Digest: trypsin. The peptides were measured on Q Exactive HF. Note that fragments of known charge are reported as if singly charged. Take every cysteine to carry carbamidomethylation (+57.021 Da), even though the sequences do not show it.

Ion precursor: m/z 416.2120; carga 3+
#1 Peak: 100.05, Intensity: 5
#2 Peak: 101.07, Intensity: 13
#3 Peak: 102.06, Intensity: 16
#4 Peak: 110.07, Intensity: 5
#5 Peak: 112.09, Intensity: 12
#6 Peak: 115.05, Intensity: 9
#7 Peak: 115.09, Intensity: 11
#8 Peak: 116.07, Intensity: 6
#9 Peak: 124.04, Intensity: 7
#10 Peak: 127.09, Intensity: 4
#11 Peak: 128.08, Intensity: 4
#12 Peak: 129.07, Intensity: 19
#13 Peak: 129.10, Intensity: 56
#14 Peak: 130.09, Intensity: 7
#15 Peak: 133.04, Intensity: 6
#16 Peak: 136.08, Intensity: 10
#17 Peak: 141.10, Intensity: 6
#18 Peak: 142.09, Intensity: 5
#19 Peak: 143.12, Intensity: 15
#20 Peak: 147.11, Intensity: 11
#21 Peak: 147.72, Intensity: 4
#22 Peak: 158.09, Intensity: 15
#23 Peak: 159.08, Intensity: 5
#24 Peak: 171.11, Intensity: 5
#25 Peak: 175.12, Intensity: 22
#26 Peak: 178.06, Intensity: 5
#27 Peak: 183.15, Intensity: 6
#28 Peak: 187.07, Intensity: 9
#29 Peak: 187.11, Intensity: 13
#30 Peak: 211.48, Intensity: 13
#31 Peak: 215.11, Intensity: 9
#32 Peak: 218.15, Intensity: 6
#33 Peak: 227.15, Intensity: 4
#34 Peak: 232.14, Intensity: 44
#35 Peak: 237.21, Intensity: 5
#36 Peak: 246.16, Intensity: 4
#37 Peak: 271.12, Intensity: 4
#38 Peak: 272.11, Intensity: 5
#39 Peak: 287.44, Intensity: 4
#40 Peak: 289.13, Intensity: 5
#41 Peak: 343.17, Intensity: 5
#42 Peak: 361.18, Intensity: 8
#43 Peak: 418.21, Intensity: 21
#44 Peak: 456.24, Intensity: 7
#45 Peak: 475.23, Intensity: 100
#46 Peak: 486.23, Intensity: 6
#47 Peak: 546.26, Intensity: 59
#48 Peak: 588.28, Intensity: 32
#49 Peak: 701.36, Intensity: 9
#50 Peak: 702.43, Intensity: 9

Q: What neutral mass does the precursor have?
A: It comes to 1245.614 Da, via (m/z − 1.00728) × 3.

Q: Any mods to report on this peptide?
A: The answer is no.

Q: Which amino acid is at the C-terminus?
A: Arginine, i.e. R.

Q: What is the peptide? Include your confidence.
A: CKELGIAGGEGR, high

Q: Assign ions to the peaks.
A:
ion	m/z
AG-CO internal	101.07
immonium E	102.06
immonium R-NH3	112.09
GG internal	115.05
AG internal	129.07
a1	133.04
LG-CO internal	143.12
y1-NH3	158.09
GE-CO internal	159.08
LG internal	171.11
y1	175.12
GE internal	187.07
y2-NH3	215.11
y2	232.14
b2-H2O	271.12
b2-NH3	272.11
b2	289.13
y3	361.18
y4	418.21
y5	475.23
y6	546.26
b5	588.28
b6	701.36